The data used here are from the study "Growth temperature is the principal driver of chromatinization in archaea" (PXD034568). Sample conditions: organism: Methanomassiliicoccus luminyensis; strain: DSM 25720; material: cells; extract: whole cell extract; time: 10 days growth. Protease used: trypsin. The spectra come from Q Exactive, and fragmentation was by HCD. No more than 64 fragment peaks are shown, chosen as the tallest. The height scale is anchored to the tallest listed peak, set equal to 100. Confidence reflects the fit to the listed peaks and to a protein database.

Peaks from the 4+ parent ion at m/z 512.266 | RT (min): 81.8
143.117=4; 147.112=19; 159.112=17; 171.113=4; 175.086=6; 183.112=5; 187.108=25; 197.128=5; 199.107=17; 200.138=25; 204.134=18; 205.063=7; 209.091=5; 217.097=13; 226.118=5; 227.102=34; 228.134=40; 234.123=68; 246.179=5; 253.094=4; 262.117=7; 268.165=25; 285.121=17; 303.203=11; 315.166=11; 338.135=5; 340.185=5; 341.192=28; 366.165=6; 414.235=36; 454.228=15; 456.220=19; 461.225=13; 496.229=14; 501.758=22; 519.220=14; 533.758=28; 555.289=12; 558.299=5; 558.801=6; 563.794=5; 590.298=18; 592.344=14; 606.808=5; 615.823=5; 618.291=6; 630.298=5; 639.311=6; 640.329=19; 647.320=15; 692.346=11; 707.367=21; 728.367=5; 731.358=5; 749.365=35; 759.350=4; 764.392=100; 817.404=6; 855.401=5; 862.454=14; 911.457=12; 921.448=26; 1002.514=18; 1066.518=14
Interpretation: AEKPHM[+15.9949]NLVFIGHVDHGK as its M+1 isotope
Chance of being right: 0.90
Modified residues: oxidation on M6 | Molecular formula: C91H141N27O25S | Calculated mass: 2044.0313 Da | Cleavages seen: 8 of 17 | Source protein: Elongation factor 1-alpha (tuf, R9TAT2) | Neutral mass: 2045.035 Da (M+1 peak) | Residues whose order the peaks leave open: A1-F10
Labelled peaks:
143.117=4 [unknown]; 147.112=19 [y1]; 159.112=17 [unknown]; 171.113=4 [unknown]; 175.086=6 [unknown]; 183.112=5 [unknown]; 187.108=25 [y2-NH3]; 197.128=5 [unknown]; 199.107=17 [unknown]; 200.138=25 [unknown]; 204.134=18 [y2]; 205.063=7 [unknown]; 209.091=5 [unknown]; 217.097=13 [unknown]; 226.118=5 [unknown]; 227.102=34 [unknown]; 228.134=40 [unknown]; 234.123=68 [unknown]; 246.179=5 [unknown]; 253.094=4 [unknown]; 262.117=7 [unknown]; 268.165=25 [unknown]; 285.121=17 [unknown]; 303.203=11 [unknown]; 315.166=11 [unknown]; 338.135=5 [unknown]; 340.185=5 [unknown]; 341.192=28 [y3]; 366.165=6 [unknown]; 414.235=36 [unknown]; 454.228=15 [unknown]; 456.220=19 [y4]; 461.225=13 [unknown]; 496.229=14 [unknown]; 501.758=22 [unknown]; 519.220=14 [unknown]; 533.758=28 [unknown]; 555.289=12 [y5]; 558.299=5 [unknown]; 558.801=6 [unknown]; 563.794=5 [unknown]; 590.298=18 [unknown]; 592.344=14 [unknown]; 606.808=5 [unknown]; 615.823=5 [unknown]; 618.291=6 [unknown]; 630.298=5 [unknown]; 639.311=6 [unknown]; 640.329=19 [b11-NH3(2+)]; 647.320=15 [unknown]; 692.346=11 [y6]; 707.367=21 [unknown]; 728.367=5 [unknown]; 731.358=5 [y7-H2O]; 749.365=35 [y7]; 759.350=4 [unknown]; 764.392=100 [unknown]; 817.404=6 [unknown]; 855.401=5 [unknown]; 862.454=14 [y8]; 911.457=12 [unknown]; 921.448=26 [b16(2+)]; 1002.514=18 [unknown]; 1066.518=14 [unknown]